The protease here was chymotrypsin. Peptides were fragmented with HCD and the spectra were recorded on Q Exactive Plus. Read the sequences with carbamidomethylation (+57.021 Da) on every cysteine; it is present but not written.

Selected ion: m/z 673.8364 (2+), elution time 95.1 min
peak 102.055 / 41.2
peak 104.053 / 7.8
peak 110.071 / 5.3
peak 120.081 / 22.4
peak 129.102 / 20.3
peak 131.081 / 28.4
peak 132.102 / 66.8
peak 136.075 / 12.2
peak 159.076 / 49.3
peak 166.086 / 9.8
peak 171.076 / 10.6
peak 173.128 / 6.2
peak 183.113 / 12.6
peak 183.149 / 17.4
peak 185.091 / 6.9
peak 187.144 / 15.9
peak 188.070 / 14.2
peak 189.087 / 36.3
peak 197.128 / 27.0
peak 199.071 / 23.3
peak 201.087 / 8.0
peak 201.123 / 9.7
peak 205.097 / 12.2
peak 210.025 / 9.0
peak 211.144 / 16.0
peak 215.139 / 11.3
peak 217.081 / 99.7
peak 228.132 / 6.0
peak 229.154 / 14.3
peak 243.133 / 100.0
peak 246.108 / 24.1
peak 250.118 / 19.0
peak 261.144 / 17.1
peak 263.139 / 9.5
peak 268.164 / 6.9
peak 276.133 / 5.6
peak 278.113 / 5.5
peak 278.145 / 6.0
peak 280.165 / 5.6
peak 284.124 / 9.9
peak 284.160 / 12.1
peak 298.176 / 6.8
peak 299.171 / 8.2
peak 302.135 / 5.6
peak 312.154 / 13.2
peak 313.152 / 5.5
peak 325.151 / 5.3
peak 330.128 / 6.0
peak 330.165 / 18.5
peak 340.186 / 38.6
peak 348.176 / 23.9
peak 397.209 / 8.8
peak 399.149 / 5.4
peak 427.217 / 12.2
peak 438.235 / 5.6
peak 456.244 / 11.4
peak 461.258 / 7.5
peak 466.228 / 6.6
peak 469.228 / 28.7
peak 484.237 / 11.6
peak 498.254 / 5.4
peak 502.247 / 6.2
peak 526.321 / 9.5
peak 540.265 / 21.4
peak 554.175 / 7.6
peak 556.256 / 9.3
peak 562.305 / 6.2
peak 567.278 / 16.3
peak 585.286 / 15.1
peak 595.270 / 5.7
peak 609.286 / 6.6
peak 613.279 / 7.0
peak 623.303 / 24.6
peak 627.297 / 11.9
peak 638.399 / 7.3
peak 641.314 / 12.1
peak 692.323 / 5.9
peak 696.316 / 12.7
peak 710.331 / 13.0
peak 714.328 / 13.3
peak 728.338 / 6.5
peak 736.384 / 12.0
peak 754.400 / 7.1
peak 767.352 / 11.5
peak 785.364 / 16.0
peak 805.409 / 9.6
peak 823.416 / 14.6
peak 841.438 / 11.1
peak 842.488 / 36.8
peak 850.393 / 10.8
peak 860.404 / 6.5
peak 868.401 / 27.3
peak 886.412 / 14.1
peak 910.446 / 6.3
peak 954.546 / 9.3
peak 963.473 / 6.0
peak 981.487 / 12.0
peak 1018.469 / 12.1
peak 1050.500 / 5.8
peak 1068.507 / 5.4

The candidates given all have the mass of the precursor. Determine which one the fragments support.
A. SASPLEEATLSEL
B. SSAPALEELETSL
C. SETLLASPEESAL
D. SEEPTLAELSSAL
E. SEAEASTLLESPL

A fits best.

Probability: 99%
Fragment assignments:
immonium E: 102.055
a2: 131.081
y1: 132.102
b2: 159.076
y2-H2O: 243.133
b3: 246.108
y2: 261.144
internal SPL-H2O: 280.165
internal EAT-H2O: 284.124
internal SPL: 298.176
internal EAT: 302.135
b4-H2O: 325.151
internal EEA: 330.128
y3-H2O: 330.165
internal PLE: 340.186
y3: 348.176
internal SPLE: 427.217
b5-H2O: 438.235
b5: 456.244
y4: 461.258
internal PLEE: 469.228
internal PLEEA: 540.265
y5: 562.305
b6-H2O: 567.278
b6: 585.286
internal PLEEAT: 641.314
b7-H2O: 696.316
b7: 714.328
b8-H2O: 767.352
b8: 785.364
b9-H2O: 868.401
b9: 886.412
b10-H2O: 981.487